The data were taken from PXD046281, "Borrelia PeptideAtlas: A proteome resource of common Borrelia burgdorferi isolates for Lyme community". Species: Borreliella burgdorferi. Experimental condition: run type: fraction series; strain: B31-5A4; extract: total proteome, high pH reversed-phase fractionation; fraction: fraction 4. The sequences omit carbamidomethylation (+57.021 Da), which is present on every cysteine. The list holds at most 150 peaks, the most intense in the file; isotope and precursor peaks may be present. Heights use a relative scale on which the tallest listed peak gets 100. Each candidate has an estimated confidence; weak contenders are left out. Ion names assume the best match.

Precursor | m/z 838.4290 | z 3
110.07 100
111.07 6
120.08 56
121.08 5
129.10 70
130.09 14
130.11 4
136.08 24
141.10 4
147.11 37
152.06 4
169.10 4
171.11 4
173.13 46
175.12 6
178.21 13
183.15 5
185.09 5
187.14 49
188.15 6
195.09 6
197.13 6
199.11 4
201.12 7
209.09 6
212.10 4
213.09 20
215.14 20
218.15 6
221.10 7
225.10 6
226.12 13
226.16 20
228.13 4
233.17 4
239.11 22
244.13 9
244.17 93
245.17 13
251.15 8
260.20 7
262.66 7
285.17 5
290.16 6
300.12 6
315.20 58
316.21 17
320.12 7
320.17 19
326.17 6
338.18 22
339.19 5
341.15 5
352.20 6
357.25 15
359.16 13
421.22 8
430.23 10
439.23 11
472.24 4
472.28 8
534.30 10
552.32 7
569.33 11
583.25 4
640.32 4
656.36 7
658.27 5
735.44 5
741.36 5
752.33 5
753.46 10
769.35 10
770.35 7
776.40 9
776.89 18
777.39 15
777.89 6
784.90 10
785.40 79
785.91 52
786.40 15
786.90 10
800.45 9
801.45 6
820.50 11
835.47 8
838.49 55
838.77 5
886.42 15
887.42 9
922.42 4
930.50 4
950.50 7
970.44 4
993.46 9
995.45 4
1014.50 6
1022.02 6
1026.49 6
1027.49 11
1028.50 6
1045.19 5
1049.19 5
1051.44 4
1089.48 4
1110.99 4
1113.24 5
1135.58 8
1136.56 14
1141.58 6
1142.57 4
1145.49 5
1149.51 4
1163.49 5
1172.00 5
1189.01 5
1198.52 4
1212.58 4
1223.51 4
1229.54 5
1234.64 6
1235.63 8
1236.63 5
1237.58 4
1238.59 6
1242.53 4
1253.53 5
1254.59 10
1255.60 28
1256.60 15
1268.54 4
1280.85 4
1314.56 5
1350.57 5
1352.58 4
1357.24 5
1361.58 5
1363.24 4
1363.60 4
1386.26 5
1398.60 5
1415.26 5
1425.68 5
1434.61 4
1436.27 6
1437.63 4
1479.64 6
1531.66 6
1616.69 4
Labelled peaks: y1 +K (147.11) | y2 +L (260.20) | y3^2 +I (187.14) | y4^2 +N (244.17) | y7 +FSN (835.47) | y8 +N[Deamidated] (950.50) | y10 +AD (1136.56) | y11 +V (1235.63) | y20^2 (1135.58) | b2 +DK (244.13) | b3 +D (359.16) | b4 +L (472.24) | b10 (1141.58) | y1-H2O (129.10) | y1-NH3 (130.09) | b2-H2O (226.12) | b3-H2O (341.15) | H immonium (110.07) | F immonium (120.08) | H immonium+i (111.07) | F immonium+i (121.08) | y1-H2O+i (130.11) | b10+i (1142.57) | y11+i (1236.63)
Proposed peptides:
#1 DKDLNLTNNLHVADN[Deamidated]FSNNILK (85%)
#2 DKDLNLTNNLHVADNFSNN[Deamidated]ILK (5%)
#3 DKDLNLTNNLHVADNFSN[Deamidated]NILK (5%)
The doubt is over which residue is modified.
Calculated monoisotopic mass: 2512.2558 Da; Mass error: +3.7 ppm; Backbone bonds with an ion: 12 of 21; Neutral mass: 2512.265 Da